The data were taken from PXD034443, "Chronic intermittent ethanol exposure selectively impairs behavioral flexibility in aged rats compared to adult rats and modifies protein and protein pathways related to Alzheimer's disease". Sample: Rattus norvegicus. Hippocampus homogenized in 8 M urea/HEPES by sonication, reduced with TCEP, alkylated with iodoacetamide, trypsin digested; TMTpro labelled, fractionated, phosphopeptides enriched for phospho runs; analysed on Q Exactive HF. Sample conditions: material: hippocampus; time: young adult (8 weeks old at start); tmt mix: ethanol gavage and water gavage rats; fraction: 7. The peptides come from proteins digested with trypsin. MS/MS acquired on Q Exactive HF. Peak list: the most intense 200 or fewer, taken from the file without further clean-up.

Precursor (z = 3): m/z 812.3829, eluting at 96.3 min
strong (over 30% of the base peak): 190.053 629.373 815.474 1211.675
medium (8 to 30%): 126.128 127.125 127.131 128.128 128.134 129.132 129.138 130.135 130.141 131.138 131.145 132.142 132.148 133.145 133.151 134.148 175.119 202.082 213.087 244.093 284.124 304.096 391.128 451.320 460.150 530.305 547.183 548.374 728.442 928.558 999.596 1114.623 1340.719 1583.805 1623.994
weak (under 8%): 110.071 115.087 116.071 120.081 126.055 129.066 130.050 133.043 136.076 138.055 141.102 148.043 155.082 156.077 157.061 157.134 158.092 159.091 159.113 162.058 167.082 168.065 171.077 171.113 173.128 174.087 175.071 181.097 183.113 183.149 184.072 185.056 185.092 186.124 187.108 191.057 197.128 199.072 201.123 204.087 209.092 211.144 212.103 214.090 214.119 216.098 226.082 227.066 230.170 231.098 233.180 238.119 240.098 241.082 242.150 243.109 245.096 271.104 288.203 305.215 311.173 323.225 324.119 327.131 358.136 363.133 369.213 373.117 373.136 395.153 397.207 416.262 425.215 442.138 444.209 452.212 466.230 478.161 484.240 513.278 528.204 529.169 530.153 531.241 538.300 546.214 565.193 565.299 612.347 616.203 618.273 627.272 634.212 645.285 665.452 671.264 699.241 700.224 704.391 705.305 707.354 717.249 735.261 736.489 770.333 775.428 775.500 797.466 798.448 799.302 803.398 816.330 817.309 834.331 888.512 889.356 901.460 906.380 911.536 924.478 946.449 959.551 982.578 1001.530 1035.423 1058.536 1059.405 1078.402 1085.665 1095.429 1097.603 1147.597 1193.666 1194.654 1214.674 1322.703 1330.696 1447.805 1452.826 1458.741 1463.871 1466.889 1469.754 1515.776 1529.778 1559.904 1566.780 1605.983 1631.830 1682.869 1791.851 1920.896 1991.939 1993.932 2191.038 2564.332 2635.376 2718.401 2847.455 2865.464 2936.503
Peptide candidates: {"[Acetyl]-M[Oxidation]NSSSSTVNEEPDALSVVNQLR": 0.99}
Modified residues: acetylation on the N-terminus and oxidation on M1
Elemental formula: C98H163N29O41S
Calculated mass: 2434.1282 Da
Precursor mass error: -0.5 ppm
Share of listed intensity explained: 77%
Bonds covered: 20 of 21
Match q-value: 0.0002
Protein's organism: Rattus norvegicus
Order not shown by the fragments: S6-T7
Peak identities: 175.119 is y1 +R, 288.203 is y2 +L, 416.262 is y3 +Q, 530.305 is y4 +N, 629.373 is y5 +V, 728.442 is y6 +V, 815.474 is y7 +S, 928.558 is y8 +L, 999.596 is y9 +A, 1114.623 is y10 +D, 1211.675 is y11 +P, 1340.719 is y12 +E, 1469.754 is y13 +E, 1583.805 is y14 +N, 1682.869 is y15 +V, 190.053 is b1 +[Acetyl]-M[Oxidation], 304.096 is b2 +N, 391.128 is b3 +S, 478.161 is b4 +S, 565.193 is b5 +S, 1095.429 is b10, 158.092 is y1-NH3, 513.278 is y4-NH3, 612.347 is y5-NH3, 797.466 is y7-H2O, 798.448 is y7-NH3, 911.536 is y8-NH3, 982.578 is y9-NH3, 1097.603 is y10-NH3, 1193.666 is y11-H2O, 1194.654 is y11-NH3, 1322.703 is y12-H2O, 1566.780 is y14-NH3, 240.098 is b2-CH4SO, 327.131 is b3-CH4SO, 373.117 is b3-H2O, 460.150 is b4-H2O, 547.183 is b5-H2O, 634.212 is b6-H2O, 735.261 is b7-H2O, 834.331 is b8-H2O, 1078.402 is b10-NH3, 162.058 is a1, 363.133 is a3, 157.061 is int. SS-H2O, 159.113 is int. SV-CO, 173.128 is int. TV-CO, 174.087 is int. NS-CO, 175.071 is int. SS, 183.113 is int. TV-H2O, 184.072 is int. NS-H2O, 185.092 is int. PD-CO, 186.124 is int. VN-CO, 187.108 is int. SV, 201.123 is int. TV, 202.082 is int. NS, 213.087 is int. PD, 214.119 is int. VN, 216.098 is int. NE-CO, 226.082 is int. NE-H2O, 242.150 is int. QL, 243.109 is int. NQ, 244.093 is int. NE, 284.124 is int. PDA, 373.136 is int. NEE, 397.207 is int. PDAL, 444.209 is int. TVNE, 484.240 is int. PDALS, 126.128 is reporter, 127.125 is reporter, 127.131 is reporter, 128.128 is reporter, 128.134 is reporter, 129.132 is reporter, 129.138 is reporter, 130.135 is reporter, 130.141 is reporter, 131.138 is reporter, 131.145 is reporter, 132.142 is reporter, 132.148 is reporter, 133.145 is reporter, 133.151 is reporter, 134.148 is reporter, 191.057 is b1 M+1, 214.090 is int. PD M+1, 245.096 is int. NE M+1